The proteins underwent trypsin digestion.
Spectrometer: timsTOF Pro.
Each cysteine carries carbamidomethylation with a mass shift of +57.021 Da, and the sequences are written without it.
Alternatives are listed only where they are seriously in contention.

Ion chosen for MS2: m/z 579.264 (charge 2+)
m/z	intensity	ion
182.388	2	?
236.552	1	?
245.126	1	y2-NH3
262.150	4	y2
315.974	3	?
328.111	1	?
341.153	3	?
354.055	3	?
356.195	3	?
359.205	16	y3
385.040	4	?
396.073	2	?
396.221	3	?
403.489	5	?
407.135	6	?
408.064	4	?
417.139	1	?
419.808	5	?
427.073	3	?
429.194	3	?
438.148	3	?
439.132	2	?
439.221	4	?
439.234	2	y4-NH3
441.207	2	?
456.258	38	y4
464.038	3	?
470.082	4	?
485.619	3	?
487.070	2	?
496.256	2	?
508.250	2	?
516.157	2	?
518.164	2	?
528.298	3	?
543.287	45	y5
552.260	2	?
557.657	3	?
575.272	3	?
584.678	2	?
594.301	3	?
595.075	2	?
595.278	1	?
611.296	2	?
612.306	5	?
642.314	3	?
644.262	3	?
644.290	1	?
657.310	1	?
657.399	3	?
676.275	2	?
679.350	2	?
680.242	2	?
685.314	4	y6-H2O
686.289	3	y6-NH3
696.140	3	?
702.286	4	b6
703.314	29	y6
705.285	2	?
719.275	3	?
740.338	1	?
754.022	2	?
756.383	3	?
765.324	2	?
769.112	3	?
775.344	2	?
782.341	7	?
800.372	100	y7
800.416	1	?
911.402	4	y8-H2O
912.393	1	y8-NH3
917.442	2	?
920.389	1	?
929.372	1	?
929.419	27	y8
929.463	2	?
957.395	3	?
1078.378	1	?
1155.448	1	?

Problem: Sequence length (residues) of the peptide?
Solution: 10 residues in total.

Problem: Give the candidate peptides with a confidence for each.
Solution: EVEPCSPPSR 99%

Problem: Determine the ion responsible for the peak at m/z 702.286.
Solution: The identity of the m/z 702.286 peak is b6: the first 6 residues (EVEPCS), charge 1+.

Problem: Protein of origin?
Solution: Complement component C8 beta chain (c8b, Q90X85, Oncorhynchus mykiss), residues 98 to 107 (not unique: other genes encoding it, 8).